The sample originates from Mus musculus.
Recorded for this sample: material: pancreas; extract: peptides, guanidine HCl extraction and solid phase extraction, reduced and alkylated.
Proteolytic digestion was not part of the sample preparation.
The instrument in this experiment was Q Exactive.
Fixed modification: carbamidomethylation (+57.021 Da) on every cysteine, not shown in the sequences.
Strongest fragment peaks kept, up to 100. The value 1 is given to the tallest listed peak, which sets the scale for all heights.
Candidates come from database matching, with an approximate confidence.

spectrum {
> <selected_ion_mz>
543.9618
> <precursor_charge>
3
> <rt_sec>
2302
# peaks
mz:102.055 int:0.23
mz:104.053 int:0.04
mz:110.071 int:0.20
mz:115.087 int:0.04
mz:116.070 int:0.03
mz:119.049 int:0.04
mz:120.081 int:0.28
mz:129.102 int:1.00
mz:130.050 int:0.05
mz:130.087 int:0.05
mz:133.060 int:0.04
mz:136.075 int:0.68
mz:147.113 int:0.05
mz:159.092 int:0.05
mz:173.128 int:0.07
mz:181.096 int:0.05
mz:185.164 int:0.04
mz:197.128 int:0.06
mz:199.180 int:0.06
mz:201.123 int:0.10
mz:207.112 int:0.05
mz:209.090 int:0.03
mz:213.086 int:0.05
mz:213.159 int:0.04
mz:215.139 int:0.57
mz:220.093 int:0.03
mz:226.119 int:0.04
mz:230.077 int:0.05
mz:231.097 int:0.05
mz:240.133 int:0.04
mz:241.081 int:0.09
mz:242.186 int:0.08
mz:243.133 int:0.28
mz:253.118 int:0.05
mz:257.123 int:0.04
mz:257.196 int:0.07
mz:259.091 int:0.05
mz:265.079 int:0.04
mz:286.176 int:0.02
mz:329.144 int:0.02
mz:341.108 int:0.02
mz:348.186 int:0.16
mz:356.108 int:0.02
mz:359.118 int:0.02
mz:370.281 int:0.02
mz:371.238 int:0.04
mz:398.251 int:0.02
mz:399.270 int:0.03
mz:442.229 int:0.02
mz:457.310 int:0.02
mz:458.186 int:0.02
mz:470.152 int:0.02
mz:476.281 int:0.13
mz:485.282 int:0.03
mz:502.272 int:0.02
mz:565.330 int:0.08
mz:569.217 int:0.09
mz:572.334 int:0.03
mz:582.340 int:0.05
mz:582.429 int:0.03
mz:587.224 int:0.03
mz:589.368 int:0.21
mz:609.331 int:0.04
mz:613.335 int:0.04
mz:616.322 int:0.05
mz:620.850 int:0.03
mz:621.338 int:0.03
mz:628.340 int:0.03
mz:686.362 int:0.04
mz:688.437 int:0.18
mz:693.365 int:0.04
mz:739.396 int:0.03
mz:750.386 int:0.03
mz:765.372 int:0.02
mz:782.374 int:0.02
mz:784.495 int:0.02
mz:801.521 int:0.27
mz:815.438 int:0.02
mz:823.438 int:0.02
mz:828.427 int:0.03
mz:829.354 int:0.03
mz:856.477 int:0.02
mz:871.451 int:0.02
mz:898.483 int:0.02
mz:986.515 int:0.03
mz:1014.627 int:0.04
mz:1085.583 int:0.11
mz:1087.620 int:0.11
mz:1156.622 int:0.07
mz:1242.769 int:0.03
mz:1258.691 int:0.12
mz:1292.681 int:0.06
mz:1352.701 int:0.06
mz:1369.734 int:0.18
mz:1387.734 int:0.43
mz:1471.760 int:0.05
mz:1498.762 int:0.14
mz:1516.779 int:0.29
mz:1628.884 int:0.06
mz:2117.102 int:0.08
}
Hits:
  LEEEDNVLVLKKSN (prob. 99%)
Mods: none | Formula: C70H120N18O26 | Precursor mass error: +0.9 ppm | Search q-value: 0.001 | Organism: Mus musculus | Observed mass: 1628.864 Da | Order not fixed by the main ion series: N6-V7
Annotated peaks:
ion	m/z
a2	215.139
y12	1387.734
y13	1516.779
b2	243.133
y7	801.521
E immonium	102.055
y5	589.368
y6	688.437
y12-H2O	1369.734
y3	348.186
y13-H2O	1498.762
y4	476.281
y11	1258.691
y10++	565.330
y9	1014.627
y1	133.060
y2	220.093
y13-NH3++	750.386
y5-NH3	572.334
b7	829.354
y11-NH3++	621.338
y11-H2O++	620.850
int. DNVL	442.229
int. DNV	329.144
p++	815.438
int. LKK	370.281
int. EDN-H2O	341.108
int. LKKS	457.310
int. EDNV	458.186
y7-NH3	784.495
int. EDN	359.118